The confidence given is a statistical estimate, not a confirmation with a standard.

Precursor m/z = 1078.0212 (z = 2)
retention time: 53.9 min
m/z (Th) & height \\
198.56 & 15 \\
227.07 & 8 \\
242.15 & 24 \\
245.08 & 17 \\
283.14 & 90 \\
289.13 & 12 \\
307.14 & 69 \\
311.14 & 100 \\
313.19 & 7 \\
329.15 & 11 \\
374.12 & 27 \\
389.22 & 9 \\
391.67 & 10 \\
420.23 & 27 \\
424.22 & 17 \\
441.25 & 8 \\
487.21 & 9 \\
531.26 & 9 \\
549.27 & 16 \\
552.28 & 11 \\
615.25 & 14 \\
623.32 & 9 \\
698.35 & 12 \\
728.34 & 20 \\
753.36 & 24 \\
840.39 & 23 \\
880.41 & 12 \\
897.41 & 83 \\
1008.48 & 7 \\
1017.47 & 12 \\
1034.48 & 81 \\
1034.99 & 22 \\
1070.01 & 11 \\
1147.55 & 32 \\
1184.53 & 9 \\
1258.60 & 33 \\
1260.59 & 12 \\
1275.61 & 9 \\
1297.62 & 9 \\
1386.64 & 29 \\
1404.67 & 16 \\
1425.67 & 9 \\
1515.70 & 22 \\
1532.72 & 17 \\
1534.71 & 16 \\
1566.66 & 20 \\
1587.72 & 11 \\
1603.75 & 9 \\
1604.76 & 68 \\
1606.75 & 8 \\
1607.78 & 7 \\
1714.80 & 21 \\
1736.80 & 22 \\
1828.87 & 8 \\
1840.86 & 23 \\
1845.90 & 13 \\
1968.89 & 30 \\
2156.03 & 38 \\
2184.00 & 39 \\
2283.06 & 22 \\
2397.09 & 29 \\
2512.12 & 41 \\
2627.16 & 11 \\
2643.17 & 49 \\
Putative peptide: YFLQAEQQLHGSGFELC[Carbamidomethyl]K, 99%
Monoisotopic mass: 2154.0204 Da; Share of listed intensity explained: 52%; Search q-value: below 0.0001; Protein match: Aminopeptidase P family protein (FUT82_13130, A0A0B7GR24); Protein positions: 70-87; Measured neutral mass: 2154.028 Da; Residues whose order the peaks leave open: Y1-F2, E6-Q7, G13-F14, C17-K18
Assigned peaks: {"242.15": "internal-LQ", "283.14": "a2", "289.13": "y2-H2O", "307.14": "y2", "311.14": "b2", "313.19": "internal-LQA", "329.15": "internal-QAE", "389.22": "internal-FLQ", "420.23": "y3", "424.22": "b3", "531.26": "y4-H2O", "549.27": "y4", "552.28": "b4", "623.32": "b5", "753.36": "y6", "840.39": "y7", "880.41": "b7", "897.41": "y8", "1008.48": "b8", "1034.48": "y9", "1147.55": "y10", "1275.61": "y11", "1386.64": "y12-NH3", "1515.70": "y13-NH3", "1532.72": "y13", "1603.75": "y14", "1714.80": "y15-NH3"}

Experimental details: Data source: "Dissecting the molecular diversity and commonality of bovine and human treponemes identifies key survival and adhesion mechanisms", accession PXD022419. Sample details: organism: Treponema phagedenis; material: cell pellet. The peptides result from digestion with trypsin. Spectrometer: Q Exactive.